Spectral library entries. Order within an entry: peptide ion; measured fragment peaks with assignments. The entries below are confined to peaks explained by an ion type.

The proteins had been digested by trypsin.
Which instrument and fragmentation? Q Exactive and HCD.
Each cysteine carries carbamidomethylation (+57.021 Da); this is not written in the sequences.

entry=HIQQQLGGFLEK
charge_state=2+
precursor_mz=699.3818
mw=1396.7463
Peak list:
- 101.072 (90) <immonium Q>;
- 102.055 (75) <immonium E>;
- 110.072 (778) <immonium H>;
- 120.081 (777) <immonium F>;
- 129.103 (230) <y1-H2O>;
- 130.086 (160) <y1-NH3>;
- 143.118 (144) <internal LG-CO>;
- 147.113 (371) <y1>;
- 171.113 (116) <internal LG>;
- 215.139 (50) <internal LE-CO>;
- 223.156 (1000) <a2>;
- 228.134 (84) <internal LGG>;
- 243.134 (81) <internal LE>;
- 251.150 (691) <b2>;
- 258.145 (184) <y2-H2O>;
- 276.157 (142) <y2>;
- 361.198 (225) <b3-H2O>;
- 379.211 (45) <b3>;
- 389.240 (107) <y3>;
- 507.269 (91) <b4>;
- 635.326 (126) <b5>;
- 650.350 (219) <y6>;
- 748.409 (108) <b6>;
- 763.437 (130) <y7>;
- 981.523 (94) <a9>;
- 1002.520 (92) <y9-NH3>;
- 1009.517 (221) <b9>;
- 1019.549 (118) <y9>;
- 1122.608 (107) <b10>;
- 1129.605 (44) <y10-H2O>;
- 1130.586 (295) <y10-NH3>;
- 1147.612 (400) <y10>;
- 1260.689 (126) <y11>
Assignment confidence: firm

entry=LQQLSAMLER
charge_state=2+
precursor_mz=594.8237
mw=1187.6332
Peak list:
- 101.072 (112) <immonium Q>;
- 173.129 (30) <internal LS-CO>;
- 175.119 (157) <y1>;
- 201.124 (23) <internal LS>;
- 214.156 (87) <a2>;
- 224.139 (14) <b2-H2O>;
- 225.124 (178) <b2-NH3>;
- 242.150 (453) <b2>;
- 257.125 (59) <internal QQ>;
- 304.162 (56) <y2>;
- 352.198 (24) <b3-H2O>;
- 353.182 (61) <b3-NH3>;
- 370.210 (178) <b3>;
- 400.221 (31) <y3-NH3>;
- 417.247 (73) <y3>;
- 465.248 (97) <y8-H2O^2>;
- 529.278 (149) <y9-H2O^2>;
- 548.288 (133) <y4>;
- 619.325 (171) <y5>;
- 706.357 (606) <y6>;
- 819.441 (480) <y7>;
- 930.477 (130) <y8-NH3>;
- 947.499 (1000) <y8>;
- 1058.534 (130) <y9-NH3>
Assignment confidence: firm

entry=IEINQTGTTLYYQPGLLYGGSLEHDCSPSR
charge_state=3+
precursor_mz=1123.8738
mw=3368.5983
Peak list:
- 136.076 (149) <immonium Y>;
- 175.119 (91) <y1>;
- 215.139 (238) <a2>;
- 228.135 (127) <internal IN>;
- 243.109 (177) <internal NQ>;
- 243.135 (708) <b2>;
- 268.166 (98) <internal PGL>;
- 292.130 (87) <internal YQ>;
- 359.205 (101) <y3>;
- 470.261 (104) <b4>;
- 485.236 (107) <internal EINQ>;
- 598.320 (84) <b5>;
- 606.267 (193) <y5>;
- 651.285 (80) <y12^2>;
- 721.303 (114) <y6>;
- 732.812 (170) <y13^2>;
- 789.356 (112) <y14^2>;
- 858.346 (168) <y7>;
- 922.934 (1000) <y17^2>;
- 977.954 (108) <y18-H2O^2>;
- 978.457 (284) <y18-NH3^2>;
- 986.966 (88) <y18^2>;
- 1068.505 (244) <y19^2>;
- 1150.031 (286) <y20^2>;
- 1206.578 (135) <y21^2>;
- 1244.534 (92) <y11>;
- 1257.095 (108) <y22^2>;
- 1257.603 (221) <y22^2 iso1>;
- 1301.559 (343) <y12>;
- 1336.131 (245) <y24^2>;
- 1336.636 (437) <y24^2 iso1>;
- 1442.162 (76) <y26-NH3^2>;
- 1464.623 (319) <y13>;
- 1507.702 (99) <y27^2>;
- 1577.688 (199) <y14>;
- 1747.793 (84) <y16>;
- 1844.872 (576) <y17>
Assignment confidence: firm

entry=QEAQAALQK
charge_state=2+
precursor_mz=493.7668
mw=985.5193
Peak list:
- 101.072 (661) <a1>;
- 102.056 (109) <immonium E>;
- 129.103 (521) <y1-H2O>;
- 130.087 (376) <y1-NH3>;
- 147.113 (698) <y1>;
- 200.103 (396) <internal AQ>;
- 230.114 (375) <a2>;
- 240.099 (258) <b2-H2O>;
- 241.082 (428) <b2-NH3>;
- 242.150 (212) <internal LQ>;
- 256.166 (88) <internal AAL>;
- 257.162 (277) <y2-H2O>;
- 258.110 (214) <b2>;
- 258.145 (604) <y2-NH3>;
- 271.140 (189) <internal AQA>;
- 275.172 (491) <y2>;
- 311.136 (168) <b3-H2O>;
- 312.119 (298) <b3-NH3>;
- 313.188 (79) <internal ALQ>;
- 329.146 (340) <b3>;
- 342.178 (107) <internal AQAA>;
- 384.225 (96) <internal QAAL>;
- 388.257 (361) <y3>;
- 439.197 (101) <b4-H2O>;
- 440.179 (284) <b4-NH3>;
- 459.294 (486) <y4>;
- 484.763 (966) <p-H2O^2>;
- 510.232 (221) <b5-H2O>;
- 511.218 (311) <b5-NH3>;
- 530.331 (1000) <y5>;
- 581.268 (707) <b6-H2O>;
- 641.365 (494) <y6-NH3>;
- 658.387 (254) <y6>;
- 694.355 (425) <b7-H2O>;
- 712.395 (139) <y7-NH3>;
- 729.425 (725) <y7>;
- 822.413 (171) <b8-H2O>;
- 823.405 (101) <b8-NH3>;
- 858.467 (132) <y8>
Assignment confidence: firm

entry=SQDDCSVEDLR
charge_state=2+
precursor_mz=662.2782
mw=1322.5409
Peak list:
- 101.071 (118) <immonium Q>;
- 102.055 (172) <immonium E>;
- 175.119 (272) <y1>;
- 188.103 (40) <a2>;
- 199.071 (127) <b2-NH3>;
- 216.098 (587) <b2>;
- 288.203 (630) <y2>;
- 314.097 (103) <b3-NH3>;
- 331.124 (129) <b3>;
- 403.228 (113) <y3>;
- 429.122 (44) <b4-NH3>;
- 446.151 (66) <b4>;
- 532.276 (224) <y4>;
- 631.344 (188) <y5>;
- 718.375 (328) <y6>;
- 878.402 (351) <y7>;
- 993.434 (423) <y8>;
- 1090.448 (39) <y9-H2O>;
- 1108.461 (1000) <y9>;
- 1219.483 (44) <y10-NH3>
Assignment confidence: firm